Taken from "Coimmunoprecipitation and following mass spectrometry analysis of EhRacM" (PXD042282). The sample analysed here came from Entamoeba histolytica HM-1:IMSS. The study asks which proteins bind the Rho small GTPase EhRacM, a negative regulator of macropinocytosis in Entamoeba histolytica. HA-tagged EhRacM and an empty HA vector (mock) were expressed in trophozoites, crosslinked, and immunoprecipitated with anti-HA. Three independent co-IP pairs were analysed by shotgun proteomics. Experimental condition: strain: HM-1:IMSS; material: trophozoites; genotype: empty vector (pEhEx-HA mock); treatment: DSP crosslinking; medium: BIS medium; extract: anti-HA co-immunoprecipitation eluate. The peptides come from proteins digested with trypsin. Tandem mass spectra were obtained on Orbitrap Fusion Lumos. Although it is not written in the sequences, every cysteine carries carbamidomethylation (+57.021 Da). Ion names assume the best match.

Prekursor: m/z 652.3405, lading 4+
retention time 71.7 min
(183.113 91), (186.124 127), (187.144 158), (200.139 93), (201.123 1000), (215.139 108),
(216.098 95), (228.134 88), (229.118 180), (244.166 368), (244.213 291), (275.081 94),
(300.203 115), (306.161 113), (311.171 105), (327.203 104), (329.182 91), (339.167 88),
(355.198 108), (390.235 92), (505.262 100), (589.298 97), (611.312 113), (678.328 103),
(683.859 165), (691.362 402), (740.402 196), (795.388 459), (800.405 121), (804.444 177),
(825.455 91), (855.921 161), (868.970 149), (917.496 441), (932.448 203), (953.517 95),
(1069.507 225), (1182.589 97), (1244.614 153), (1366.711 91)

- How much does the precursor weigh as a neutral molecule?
  2605.333 Da. Working: subtract the proton mass 1.00728 from the m/z, then multiply by 4.

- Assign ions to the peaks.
  y7	795.388
y17^2	917.496
y9	1069.507
y8	932.448
y13^2	740.402
y12^2	683.859
a2	187.144
y16^2	868.970
int PSGI	355.198
b2	215.139
b3-H2O	311.171
y10	1182.589
y15^2	825.455
y12	1366.711
b3	329.182

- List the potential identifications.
  ITNVNCAPSGILALIHHPSFSTEK
Posterior probability: 99%
Not ruled out: -

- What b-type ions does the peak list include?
  b2 and b3.

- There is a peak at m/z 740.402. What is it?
  m/z 740.402: y13^2, the last 13 residues (LALIHHPSFSTEK), charge 2+.